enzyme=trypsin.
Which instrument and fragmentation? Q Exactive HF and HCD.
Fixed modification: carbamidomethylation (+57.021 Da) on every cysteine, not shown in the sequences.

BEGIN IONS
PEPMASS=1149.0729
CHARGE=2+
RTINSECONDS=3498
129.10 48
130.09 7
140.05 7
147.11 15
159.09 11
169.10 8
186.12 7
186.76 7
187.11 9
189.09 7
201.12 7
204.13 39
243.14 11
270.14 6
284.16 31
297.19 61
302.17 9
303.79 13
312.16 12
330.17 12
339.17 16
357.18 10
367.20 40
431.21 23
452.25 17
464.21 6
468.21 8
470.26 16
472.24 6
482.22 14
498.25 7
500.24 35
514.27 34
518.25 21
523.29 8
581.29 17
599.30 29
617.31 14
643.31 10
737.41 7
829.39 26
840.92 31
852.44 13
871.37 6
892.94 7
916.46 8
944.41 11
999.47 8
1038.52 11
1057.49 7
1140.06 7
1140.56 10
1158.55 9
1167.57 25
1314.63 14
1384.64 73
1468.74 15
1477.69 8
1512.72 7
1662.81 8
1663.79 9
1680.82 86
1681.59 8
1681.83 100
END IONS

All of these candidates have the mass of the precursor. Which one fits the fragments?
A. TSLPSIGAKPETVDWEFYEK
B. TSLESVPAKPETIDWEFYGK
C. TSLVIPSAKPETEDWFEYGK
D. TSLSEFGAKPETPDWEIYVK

(B)
Matching b and y ions: 3 for A, 19 for B, 9 for C and 4 for D.

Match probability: 99%
Ion assignments: y14 iso1 (1681.83), y14 (1680.82), y11 (1384.64), internal PAK (297.19), y1-H2O (129.10), y3 (367.20), y2 (204.13), b5-H2O (500.24), y4 (514.27), y14 2+ (840.92), b3-H2O (284.16), b6-H2O (599.30), y6 (829.39), b4 (431.21), b5 (518.25), b14 (1468.74), y1 (147.11), b6 (617.31), internal SLE-H2O (312.16), internal SLE (330.17), imm(W) (159.09), internal LE (243.14), y7 (944.41), y5 (643.31), precursor-NH3 2+ (1140.56), b3 (302.17), y2-NH3 (187.11), y9 (1158.55), y14-NH3 (1663.79), y14-H2O (1662.81), internal PA (169.10), internal PAKPE (523.29), y12 (1512.72), y2-H2O (186.12), b2 (189.09), internal SL (201.12), y8 (1057.49), y1-NH3 (130.09), precursor-H2O 2+ (1140.06)